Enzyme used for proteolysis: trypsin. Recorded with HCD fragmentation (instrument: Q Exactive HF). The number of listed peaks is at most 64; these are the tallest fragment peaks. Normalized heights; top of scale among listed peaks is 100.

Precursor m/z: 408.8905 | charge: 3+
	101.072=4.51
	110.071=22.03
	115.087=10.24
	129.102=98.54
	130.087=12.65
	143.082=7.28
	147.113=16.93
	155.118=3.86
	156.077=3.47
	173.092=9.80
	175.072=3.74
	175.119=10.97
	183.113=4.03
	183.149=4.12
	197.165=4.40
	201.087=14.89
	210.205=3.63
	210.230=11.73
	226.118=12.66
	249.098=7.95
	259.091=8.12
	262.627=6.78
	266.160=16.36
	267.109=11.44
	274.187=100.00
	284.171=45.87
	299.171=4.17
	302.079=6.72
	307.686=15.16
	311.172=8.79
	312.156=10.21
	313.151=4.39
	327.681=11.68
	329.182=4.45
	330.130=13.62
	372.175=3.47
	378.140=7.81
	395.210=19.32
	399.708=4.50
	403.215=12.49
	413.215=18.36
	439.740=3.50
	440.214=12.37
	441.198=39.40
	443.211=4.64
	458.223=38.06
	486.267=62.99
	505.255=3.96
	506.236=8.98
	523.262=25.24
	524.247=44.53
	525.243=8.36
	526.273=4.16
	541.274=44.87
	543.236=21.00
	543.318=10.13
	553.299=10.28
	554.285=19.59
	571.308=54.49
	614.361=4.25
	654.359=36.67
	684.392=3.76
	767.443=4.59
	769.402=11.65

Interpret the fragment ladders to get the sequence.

Precursor at m/z 408.8905 and 3+, hence neutral mass 1223.650 Da.

y series, read from the C-terminus, beginning at water plus a proton (19.018):
y1 147.113: +128.095 = K
y2 284.171: +137.058 = H
y3 413.215: +129.044 = E
y4 541.274: +128.059 = Q
y5 654.359: +113.085 = L/I
y6 767.443: +113.084 = L/I
Gap from the last y ion to MH+: 457.21 = a gap, not read here

The b-ion series, read from the N-terminus, with a start of 1.007 (one proton):
b 329.182: +328.175 = a gap, not read here
b 458.223: +129.041 = E
b 571.308: +113.085 = L/I
b 684.392: +113.084 = L/I

These steps get as far as [328.175 Da]ELLQEHK, leaving the gaps open. L is written for L/I.

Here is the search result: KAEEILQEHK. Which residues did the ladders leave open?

328.175 Da is KAE, whose residues add up to 328.175.
Its calculated mass is 1223.651 Da, and the precursor gives 1223.650.

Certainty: 99%
Peak annotations: y1 = 147.113, y2 = 284.171, y3 = 413.215, y4 = 541.274, y5 = 654.359, y5^2 = 327.681, y6 = 767.443, b3 = 329.182, b4 = 458.223, b5 = 571.308, b6 = 684.392, y1-H2O = 129.102, y1-NH3 = 130.087, y2-H2O = 266.160, y4-H2O = 523.262, y4-NH3 = 524.247, y4-NH3^2 = 262.627, y7-H2O^2 = 439.740, b2-NH3 = 183.113, b3-H2O = 311.172, b3-NH3 = 312.156, b4-H2O = 440.214, b4-NH3 = 441.198, b5-H2O = 553.299, b5-NH3 = 554.285, parent-NH3^3 = 403.215, int AE-CO = 173.092, int AE = 201.087, int EH-H2O = 249.098, int EE = 259.091, int EH = 267.109, int AEE = 330.130, int EEI = 372.175, int AEEI = 443.211, imm(Q) = 101.072, imm(H) = 110.071